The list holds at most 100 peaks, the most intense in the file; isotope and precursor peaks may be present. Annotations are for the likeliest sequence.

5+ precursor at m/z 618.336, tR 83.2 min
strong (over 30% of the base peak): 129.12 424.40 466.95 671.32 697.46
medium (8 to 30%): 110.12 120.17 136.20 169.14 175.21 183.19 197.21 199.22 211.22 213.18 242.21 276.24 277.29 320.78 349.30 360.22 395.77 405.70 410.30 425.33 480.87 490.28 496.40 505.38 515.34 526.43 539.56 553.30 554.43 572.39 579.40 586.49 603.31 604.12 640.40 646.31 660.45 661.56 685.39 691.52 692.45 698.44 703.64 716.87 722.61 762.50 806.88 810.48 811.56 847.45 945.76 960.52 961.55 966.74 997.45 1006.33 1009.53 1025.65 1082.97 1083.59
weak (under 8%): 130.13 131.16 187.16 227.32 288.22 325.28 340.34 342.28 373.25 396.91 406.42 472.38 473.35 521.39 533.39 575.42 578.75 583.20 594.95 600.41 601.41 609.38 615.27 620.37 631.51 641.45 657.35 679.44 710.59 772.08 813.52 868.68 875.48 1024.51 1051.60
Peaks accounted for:
* 175.21 = y1+
* 288.22 = y2+
* 425.33 = y3+
* 213.18 = y3++
* 496.40 = y4+
* 553.30 = y5+
* 277.29 = y5++
* 640.40 = y6+
* 320.78 = y6++
* 697.46 = y7+
* 349.30 = y7++
* 810.48 = y8+
* 539.56 = y11++
* 772.08 = y15++
* 966.74 = y18++
* 276.24 = b2+
* 395.77 = b6++
* 847.45 = b7+
* 424.40 = b7++
* 960.52 = b8+
* 480.87 = b8++
* 660.45 = b11++
* 716.87 = b12++
* 1006.33 = b17++
* 671.32 = b17+++
* 679.44 = y7-H2O+
* 373.25 = b3-H2O+
* 722.61 = y14++ or b19+++
* 110.12 = imm. H
* 136.20 = imm. Y
* 554.43 = y5+ isotope
* 641.45 = y6+ isotope
* 698.44 = y7+ isotope
* 811.56 = y8+ isotope
* 961.55 = b8+ isotope
Ranking: {"FKDYVHGIPVYLIVHDNPGLLGSGAHLR": 0.99}
Modifications: none | Elemental formula: C144H219N39O37 | Monoisotopic mass: 3086.6454 Da | Intensity explained: 49% | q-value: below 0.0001 | Observed mass: 3086.644 Da

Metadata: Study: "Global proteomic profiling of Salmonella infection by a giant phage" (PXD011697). The biological source of the sample is Salmonella phage SPN3US. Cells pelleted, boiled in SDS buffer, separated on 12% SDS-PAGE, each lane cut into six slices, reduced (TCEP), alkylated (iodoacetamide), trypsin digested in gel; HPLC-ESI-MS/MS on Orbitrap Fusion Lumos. Sample details: material: cells; medium: M9CA medium with glucose. Protein cleavage by trypsin. The instrument used was Orbitrap Fusion Lumos. The fragment scans are low resolution (about ±0.5 m/z).